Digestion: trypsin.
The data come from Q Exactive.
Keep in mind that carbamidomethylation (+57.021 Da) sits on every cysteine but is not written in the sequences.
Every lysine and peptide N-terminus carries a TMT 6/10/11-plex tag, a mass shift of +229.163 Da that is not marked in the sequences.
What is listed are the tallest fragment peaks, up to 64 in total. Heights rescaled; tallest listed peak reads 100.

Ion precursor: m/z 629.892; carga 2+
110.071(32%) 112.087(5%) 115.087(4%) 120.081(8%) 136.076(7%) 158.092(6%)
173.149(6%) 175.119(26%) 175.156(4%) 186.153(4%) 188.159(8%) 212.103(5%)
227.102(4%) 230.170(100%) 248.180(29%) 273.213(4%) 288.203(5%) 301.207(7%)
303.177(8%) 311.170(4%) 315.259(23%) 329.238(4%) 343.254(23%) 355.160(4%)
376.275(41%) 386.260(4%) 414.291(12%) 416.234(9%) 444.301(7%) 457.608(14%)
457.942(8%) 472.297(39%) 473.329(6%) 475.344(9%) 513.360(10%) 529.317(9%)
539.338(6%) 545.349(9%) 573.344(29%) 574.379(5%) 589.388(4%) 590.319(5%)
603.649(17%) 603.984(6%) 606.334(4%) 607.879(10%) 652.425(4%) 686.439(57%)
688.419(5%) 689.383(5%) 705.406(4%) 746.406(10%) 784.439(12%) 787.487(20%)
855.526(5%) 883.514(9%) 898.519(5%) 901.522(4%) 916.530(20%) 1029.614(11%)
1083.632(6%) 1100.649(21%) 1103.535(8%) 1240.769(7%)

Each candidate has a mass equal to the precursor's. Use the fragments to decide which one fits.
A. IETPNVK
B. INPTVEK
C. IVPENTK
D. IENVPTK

A - IETPNVK. Matched fragment ions of the b and y series: 11 for A, 4 for B, 4 for C and 7 for D.

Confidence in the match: confident
Ion assignments: y1 (376.28), y2 (475.34), y3 (589.39), y4 (686.44), y5 (787.49), y6 (916.53), b1 (343.25), b2 (472.30), b3 (573.34), b5 (784.44), b6 (883.51), y6-18 (898.52), a1 (315.26), a2 (444.30), a3 (545.35), PNV internal (311.17), intact tag (230.17)